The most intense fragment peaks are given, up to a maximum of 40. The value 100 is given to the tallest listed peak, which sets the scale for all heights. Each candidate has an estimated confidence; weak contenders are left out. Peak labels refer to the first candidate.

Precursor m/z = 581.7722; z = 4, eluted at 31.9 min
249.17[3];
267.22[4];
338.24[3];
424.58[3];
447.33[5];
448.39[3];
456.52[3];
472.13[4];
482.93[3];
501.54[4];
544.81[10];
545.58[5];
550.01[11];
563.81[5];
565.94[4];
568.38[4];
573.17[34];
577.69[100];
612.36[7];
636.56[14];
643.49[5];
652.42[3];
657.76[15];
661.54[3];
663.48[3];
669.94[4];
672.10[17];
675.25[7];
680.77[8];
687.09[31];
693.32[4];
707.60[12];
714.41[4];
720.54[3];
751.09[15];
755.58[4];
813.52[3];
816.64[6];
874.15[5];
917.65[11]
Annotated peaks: 636.56 = y11^2, 672.10 = y12^2 +A, 707.60 = y13^2 +A, 751.09 = y14^2 +S, 816.64 = y15^2 +M, 544.81 = y15^3, 874.15 = y16^2 +D, 917.65 = y17^2 +S, 657.76 = y18^3 +H, 687.09 = y19^3 +S, 267.22 = b2 +EH, 693.32 = b6, 249.17 = b2-H2O, 675.25 = b6-H2O, 577.69 = parent-H2O^4
Leading candidate: EHSHSDMSAAKERSPEEVAAR
ID confidence: secure
Mods: none
Elemental formula: C93H150N32O36S
Calculated monoisotopic mass: 2323.0611 Da
Precursor error: -0.6 ppm
Backbone bonds with an ion: 9 of 20
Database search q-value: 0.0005
Species: Pogona vitticeps
Observed mass: 2323.060 Da

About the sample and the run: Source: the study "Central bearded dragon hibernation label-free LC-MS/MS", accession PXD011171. The sample analysed here came from Pogona vitticeps. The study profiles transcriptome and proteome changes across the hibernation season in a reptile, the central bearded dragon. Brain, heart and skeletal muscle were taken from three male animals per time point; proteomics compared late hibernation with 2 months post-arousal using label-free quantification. Digested with trypsin. These spectra were measured on Orbitrap Fusion Lumos. The fragment scans are low resolution (about ±0.5 m/z).